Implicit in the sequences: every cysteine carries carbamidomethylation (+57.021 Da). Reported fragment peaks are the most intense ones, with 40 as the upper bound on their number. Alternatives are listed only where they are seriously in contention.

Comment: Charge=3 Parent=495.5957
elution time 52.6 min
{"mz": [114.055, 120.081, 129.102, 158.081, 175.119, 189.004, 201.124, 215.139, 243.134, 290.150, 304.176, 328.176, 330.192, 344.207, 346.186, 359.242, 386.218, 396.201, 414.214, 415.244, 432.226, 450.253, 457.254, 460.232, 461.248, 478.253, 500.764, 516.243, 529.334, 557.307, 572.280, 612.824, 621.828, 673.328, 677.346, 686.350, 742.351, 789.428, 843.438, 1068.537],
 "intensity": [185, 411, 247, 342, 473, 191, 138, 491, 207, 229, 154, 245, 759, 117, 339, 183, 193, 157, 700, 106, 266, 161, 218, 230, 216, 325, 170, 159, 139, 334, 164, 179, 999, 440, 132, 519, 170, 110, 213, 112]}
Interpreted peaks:
m/z 175.119: y1
m/z 290.150: y2
m/z 516.243: y4
m/z 500.764: y8²⁺
m/z 557.307: y9²⁺
m/z 621.828: y10²⁺
m/z 686.350: y11²⁺
m/z 243.134: b2
m/z 742.351: y6-NH3
m/z 612.824: y10-H2O²⁺
m/z 677.346: y11-H2O²⁺
m/z 215.139: a2
Putative IDs: {"LEEILQSRPEDR": "confident"}
Modified residues: none; Formula: C62H105N19O23; Intensity explained: 37%; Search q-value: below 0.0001; From protein: Chromosome partition protein Smc (smc, P9WGF3); Location: 146-157; Measured neutral mass: 1483.765 Da; Order taken from the database: L5-R8, P9-E10
Probably co-isolated: FGLTDGQPR/2 at m/z 495.75, with y4 457.254, y5 572.280, y6 673.328, y8 843.438

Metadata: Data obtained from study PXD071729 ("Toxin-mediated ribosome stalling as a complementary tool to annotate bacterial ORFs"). The sample under study is from Mycobacterium tuberculosis H37Rv. The peptides result from digestion with trypsin. For these measurements the instrument was Orbitrap Eclipse.